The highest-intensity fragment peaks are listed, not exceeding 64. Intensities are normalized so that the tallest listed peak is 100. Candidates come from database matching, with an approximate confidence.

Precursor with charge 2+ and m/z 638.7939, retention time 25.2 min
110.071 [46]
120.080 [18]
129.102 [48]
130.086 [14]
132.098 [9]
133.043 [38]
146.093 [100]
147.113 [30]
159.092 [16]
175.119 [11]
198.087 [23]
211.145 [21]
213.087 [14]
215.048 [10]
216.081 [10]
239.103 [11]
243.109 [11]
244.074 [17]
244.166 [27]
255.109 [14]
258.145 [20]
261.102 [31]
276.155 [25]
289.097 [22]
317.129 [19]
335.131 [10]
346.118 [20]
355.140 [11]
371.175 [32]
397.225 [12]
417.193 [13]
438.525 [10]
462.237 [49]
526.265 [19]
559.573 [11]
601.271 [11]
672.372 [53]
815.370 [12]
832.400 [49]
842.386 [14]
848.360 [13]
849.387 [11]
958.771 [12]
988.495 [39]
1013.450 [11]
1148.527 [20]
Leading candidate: (+57.02)-AC(+57.02)GVC(+57.02)PLWEK
Probability: 85%
Also possible: anything else, probability 15%
Molecular formula: C55H85N15O16S2
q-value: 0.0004
Order taken from the database: P6-L7
Peak annotations: 129.102 (y1-H2O), 130.086 (y1-NH3), 133.043 (immonium C(cam)), 147.113 (y1), 159.092 (immonium W), 258.145 (y2-H2O), 261.102 (a2), 276.155 (y2), 289.097 (b2), 317.129 (int C(+57.02)GV), 346.118 (b3), 371.175 (int C(+57.02)PL), 397.225 (int PLW), 462.237 (y3), 526.265 (int PLWE), 672.372 (y5), 832.400 (y6), 988.495 (y8), 1148.527 (y9)

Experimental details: The enzyme used for digestion was trypsin. The measurements were made on Q Exactive.